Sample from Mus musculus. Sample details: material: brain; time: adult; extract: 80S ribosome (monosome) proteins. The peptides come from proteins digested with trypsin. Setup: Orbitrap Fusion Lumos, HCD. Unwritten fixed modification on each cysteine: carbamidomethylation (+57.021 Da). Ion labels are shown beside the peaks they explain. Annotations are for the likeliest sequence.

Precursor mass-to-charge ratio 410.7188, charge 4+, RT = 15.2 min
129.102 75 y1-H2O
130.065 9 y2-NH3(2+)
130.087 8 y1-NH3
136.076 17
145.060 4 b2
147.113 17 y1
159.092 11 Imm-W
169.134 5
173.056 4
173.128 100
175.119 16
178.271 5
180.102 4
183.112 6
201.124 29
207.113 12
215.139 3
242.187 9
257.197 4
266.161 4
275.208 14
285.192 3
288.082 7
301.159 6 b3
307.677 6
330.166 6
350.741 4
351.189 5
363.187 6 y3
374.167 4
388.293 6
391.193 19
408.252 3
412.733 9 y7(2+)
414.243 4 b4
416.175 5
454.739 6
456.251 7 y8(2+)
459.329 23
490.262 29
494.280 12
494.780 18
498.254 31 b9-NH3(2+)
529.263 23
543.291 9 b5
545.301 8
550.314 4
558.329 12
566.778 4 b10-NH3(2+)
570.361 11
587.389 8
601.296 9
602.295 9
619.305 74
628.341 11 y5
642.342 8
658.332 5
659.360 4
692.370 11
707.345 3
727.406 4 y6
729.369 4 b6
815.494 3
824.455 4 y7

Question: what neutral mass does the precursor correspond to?
The m/z less the proton mass (1.00728), all multiplied by 4, is 1638.846 Da.

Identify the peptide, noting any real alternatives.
{"SGRLEWSPVHKSEK": "99%"}
Likely also present: LKGDDLQAIKK, 3+, precursor 410.25. Ions: 242.187 b2 | 275.208 y2 | 388.293 y3 | 459.329 y4 | 529.263 b5 | 587.389 y5 | 642.342 b6 | 815.494 y7